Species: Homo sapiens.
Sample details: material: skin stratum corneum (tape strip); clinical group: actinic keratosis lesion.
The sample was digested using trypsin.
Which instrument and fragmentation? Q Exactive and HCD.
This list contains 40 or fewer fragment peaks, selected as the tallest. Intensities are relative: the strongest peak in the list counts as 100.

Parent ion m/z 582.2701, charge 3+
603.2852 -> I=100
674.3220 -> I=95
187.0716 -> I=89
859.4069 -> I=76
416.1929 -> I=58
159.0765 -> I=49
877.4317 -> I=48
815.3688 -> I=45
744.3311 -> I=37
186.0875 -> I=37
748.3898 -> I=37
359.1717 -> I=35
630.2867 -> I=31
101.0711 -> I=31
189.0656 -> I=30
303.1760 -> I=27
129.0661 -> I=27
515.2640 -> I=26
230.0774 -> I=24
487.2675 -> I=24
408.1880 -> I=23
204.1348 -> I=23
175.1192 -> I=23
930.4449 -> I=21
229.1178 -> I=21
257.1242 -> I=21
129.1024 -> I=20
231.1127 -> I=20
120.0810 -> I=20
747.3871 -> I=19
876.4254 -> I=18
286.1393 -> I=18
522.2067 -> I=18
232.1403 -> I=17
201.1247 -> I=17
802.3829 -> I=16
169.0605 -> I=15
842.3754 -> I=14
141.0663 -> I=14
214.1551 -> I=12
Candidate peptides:
1) [Delta:H(2)C(2)]-FGQGVDNAAGQAGNEAGR (confidence 85%)
Calculated mass: 1743.7925 Da; Mass error: -2.3 ppm; Intensity explained: 64%; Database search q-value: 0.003; Organism: Homo sapiens; Observed mass: 1743.788 Da; Stretches of unproven order: F1-G2, G13-E15
Annotated peaks: 175.12 (y1) | 232.14 (y2) | 303.18 (y3) | 603.29 (y6) | 674.32 (y7) | 802.38 (y8) | 859.41 (y9) | 930.44 (y10) | 231.11 (b2) | 359.17 (b3) | 416.19 (b4) | 515.26 (b5) | 630.29 (b6) | 744.33 (b7) | 815.37 (b8) | 842.38 (y9-NH3) | 487.27 (a5) | 129.07 (int AG) | 186.09 (int GQ) | 230.08 (int DN) | 257.12 (int NAA) | 101.07 (Imm-Q) | 120.08 (Imm-F)